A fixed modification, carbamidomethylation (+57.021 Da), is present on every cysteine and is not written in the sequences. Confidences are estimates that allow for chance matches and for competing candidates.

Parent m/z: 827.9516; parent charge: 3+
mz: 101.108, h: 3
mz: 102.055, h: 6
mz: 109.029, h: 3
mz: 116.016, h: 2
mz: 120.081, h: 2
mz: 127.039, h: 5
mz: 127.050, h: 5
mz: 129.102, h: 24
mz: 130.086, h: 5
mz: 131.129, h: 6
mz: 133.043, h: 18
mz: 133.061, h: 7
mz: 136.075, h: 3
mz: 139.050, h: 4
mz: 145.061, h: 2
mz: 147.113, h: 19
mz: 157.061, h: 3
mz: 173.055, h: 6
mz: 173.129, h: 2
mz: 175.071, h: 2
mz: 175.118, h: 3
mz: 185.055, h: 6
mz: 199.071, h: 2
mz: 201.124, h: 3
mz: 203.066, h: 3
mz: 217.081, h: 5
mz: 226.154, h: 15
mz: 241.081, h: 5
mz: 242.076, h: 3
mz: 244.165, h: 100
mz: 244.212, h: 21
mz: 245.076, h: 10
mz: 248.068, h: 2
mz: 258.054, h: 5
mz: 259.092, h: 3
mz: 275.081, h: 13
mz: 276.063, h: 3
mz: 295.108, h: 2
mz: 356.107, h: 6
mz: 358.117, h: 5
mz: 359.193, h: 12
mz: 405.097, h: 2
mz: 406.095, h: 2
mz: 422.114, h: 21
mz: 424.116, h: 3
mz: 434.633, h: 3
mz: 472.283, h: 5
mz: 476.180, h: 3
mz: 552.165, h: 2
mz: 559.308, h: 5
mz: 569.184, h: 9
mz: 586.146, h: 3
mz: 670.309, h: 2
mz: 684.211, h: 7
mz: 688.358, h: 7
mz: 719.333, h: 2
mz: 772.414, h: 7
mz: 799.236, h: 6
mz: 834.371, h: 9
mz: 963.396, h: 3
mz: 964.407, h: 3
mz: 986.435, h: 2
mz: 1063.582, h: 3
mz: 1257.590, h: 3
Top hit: CNM[+15.9949]FDDCGDGSDEEDCSIDPK
Probability: 0.99
Mods: oxidation on M3; Cleavages seen: 11 of 20; Protein match: Prolow-density lipoprotein receptor-related protein 1 (LRP1, Q07954); Location: 3761-3781; Species: Homo sapiens
Matched peaks: 244.165 -> y2 | 129.102 -> y1-H2O | 422.114 -> b3 | 147.113 -> y1 | 133.043 -> a1 | 226.154 -> y2-H2O | 275.081 -> b2 | 359.193 -> y3 | 245.076 -> internal-DE | 569.184 -> b4 | 834.371 -> y7 | 684.211 -> b5 | 173.055 -> internal-GD | 799.236 -> b6 | 102.055 -> imm(E) | 185.055 -> internal-SD-H2O | 217.081 -> internal-DE-CO | 130.086 -> y1-NH3 | 127.050 -> internal-GS-H2O | 258.054 -> b2-NH3 | 559.308 -> y5 | 358.117 -> b3-CH4SO | 241.081 -> internal-EE-H2O | 259.092 -> internal-EE | 203.066 -> internal-SD | 476.180 -> internal-DCSI | 201.124 -> internal-SI | 101.108 -> imm(K) | 276.063 -> internal-DC | 120.081 -> imm(F) | 719.333 -> y6 | 145.061 -> internal-GS | 175.071 -> internal-SD-CO | 173.129 -> internal-SI-CO | 248.068 -> internal-CS

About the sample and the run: Taxonomy: Homo sapiens. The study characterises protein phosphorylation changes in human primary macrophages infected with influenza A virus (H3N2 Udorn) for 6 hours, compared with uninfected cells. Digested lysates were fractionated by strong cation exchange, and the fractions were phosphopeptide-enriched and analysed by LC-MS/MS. Sample details: material: primary macrophages; treatment: uninfected; time: 6 h; extract: phosphopeptide enrichment (iron affinity); method: Q Exactive positive DDA top10 HCD, 110 min gradient. Proteins were subjected to digestion with trypsin. The experiment used HCD for fragmentation.